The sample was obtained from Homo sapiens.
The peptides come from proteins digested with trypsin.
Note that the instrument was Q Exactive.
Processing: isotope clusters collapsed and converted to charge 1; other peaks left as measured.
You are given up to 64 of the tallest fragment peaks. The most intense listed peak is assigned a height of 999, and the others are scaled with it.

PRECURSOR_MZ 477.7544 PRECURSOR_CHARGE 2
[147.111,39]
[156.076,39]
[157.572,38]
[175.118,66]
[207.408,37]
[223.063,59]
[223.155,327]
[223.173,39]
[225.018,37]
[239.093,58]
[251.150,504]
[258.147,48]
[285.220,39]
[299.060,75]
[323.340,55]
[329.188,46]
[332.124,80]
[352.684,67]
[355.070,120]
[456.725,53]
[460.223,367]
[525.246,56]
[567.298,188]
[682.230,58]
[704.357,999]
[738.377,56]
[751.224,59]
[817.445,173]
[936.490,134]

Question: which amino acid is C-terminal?
R (arginine).

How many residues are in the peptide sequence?
8 residues in total.

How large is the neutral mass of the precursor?
953.494 Da, calculated as (m/z − 1.00728) × 2.

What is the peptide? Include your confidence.
HLHTHGPR
How sure: 0.98
Next best: nothing close

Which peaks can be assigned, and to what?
{"y1": 175.118, "a2": 223.155, "b2": 251.150, "y3": 329.188, "y6 2+": 352.684, "y5": 567.298, "y6": 704.357, "y7": 817.445}

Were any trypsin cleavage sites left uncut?
Missed cleavages: none.

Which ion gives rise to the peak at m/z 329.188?
That's y3 at m/z 329.188, in other words the last 3 residues (GPR), charge 1+.

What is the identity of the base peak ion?
m/z 704.357 is y6: the last 6 residues (HTHGPR), charge 1+.

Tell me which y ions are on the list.
y1, y3, y5, y6 and y7.